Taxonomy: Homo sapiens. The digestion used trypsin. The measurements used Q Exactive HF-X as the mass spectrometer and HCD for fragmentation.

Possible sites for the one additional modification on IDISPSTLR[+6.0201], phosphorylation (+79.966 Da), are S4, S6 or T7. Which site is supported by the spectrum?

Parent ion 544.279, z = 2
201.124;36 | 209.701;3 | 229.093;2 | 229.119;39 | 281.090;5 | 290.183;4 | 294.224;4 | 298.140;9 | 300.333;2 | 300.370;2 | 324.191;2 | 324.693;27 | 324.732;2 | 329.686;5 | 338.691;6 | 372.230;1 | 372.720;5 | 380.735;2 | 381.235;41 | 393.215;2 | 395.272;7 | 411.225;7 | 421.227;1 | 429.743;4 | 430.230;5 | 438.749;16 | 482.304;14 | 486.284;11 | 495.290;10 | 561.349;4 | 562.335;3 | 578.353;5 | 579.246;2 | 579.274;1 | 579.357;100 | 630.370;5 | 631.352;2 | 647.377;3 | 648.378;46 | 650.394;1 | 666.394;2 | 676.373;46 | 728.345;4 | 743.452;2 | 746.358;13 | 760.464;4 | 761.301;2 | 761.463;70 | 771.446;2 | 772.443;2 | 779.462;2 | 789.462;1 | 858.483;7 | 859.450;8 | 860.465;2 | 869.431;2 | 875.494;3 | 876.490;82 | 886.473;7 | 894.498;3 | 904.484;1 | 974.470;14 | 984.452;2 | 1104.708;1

The assignment to S4 agrees with y5^2 at 290.183, y4 at 482.304 and y5 at 579.357, while the assignment to S6 does not. It is S4, and not T7, that fits y3 at 395.272, y4 at 482.304 and y5 at 579.357. The residue carrying it is S4: IDIS[+79.9663]PSTLR[+6.0201].

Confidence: high
What each peak is:
y2 +LR[+6.0201]	294.224
y3 +T	395.272
y4 +S	482.304
y5 +P	579.357
y5^2	290.183
y6 +S[+79.9663]	746.358
y7 +I	859.450
y7^2	430.230
y8 +D	974.470
b2 +ID	229.119
y5-18	561.349
y5-17	562.335
y6-98	648.378
y6-18	728.345
y6-98^2	324.693
y7-98	761.463
y7-98^2	381.235
y8-98	876.490
y8-98^2	438.749
b3-18	324.191
b4-98	411.225
a2	201.124
precursor-98^2	495.290
IS[+79.9663] internal	281.090